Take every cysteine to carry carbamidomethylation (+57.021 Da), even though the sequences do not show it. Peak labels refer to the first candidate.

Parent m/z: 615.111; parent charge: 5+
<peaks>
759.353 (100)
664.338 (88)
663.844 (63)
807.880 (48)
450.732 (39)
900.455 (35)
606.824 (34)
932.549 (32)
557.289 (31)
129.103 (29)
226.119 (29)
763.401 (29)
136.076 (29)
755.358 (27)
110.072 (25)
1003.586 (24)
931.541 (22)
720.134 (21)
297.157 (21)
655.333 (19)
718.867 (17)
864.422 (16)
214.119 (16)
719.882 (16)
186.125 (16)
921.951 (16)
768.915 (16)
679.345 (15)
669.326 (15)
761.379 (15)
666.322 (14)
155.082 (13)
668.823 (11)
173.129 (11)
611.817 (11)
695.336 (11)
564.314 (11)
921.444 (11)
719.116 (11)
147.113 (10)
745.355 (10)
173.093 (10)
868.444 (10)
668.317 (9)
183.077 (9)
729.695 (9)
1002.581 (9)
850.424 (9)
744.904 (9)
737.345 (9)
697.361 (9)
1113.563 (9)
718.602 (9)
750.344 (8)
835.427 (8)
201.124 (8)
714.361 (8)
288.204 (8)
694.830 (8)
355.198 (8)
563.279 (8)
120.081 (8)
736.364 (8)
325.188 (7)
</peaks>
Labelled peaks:
y1 +K 147.113
y5 563.279
y6 +T 664.338
y7 +V 763.401
y8 +H 900.455
y8 2+ 450.732
y10 +NV 1113.563
y10 2+ 557.289
y11 2+ +V 606.824
y12 2+ +N 663.844
y14 2+ +PL 768.915
y1-H2O 129.103
y12-NH3 2+ 655.333
y17-NH3 2+ 921.951
b2-H2O 183.077
b7-H2O 755.358
b8-H2O 868.444
b11-H2O 2+ 666.322
b12-H2O 2+ 694.830
b13-H2O 2+ 759.353
b14-H2O 2+ 807.880
b15-H2O 2+ 864.422
b16-H2O 2+ 921.444
a2 173.093
int. SL-CO 173.129
int. NV-CO 186.125
int. SL 201.124
int. NV 214.119
int. PLN 325.188
immonium H 110.072
immonium Y 136.076
b12-H2O 2+ isotope 695.336
Sequences that fit:
- EASLDKELYYHGEPLNVNVHVTNNSTK [0.90]
Elemental formula: C134H207N37O46 | Theoretical neutral mass: 3070.4996 Da | Explained intensity: 66% | Backbone bonds with an ion: 9 of 26 | Source protein: Beta-arrestin-2 (ARRB2, P32121) | Organism: Homo sapiens | Neutral mass: 3070.519 Da | Stretches of unproven order: E1-E13, P14-L15, N18-V19, N23-T26

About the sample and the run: The origin of the sample is Homo sapiens. Precursor fragmentation: HCD.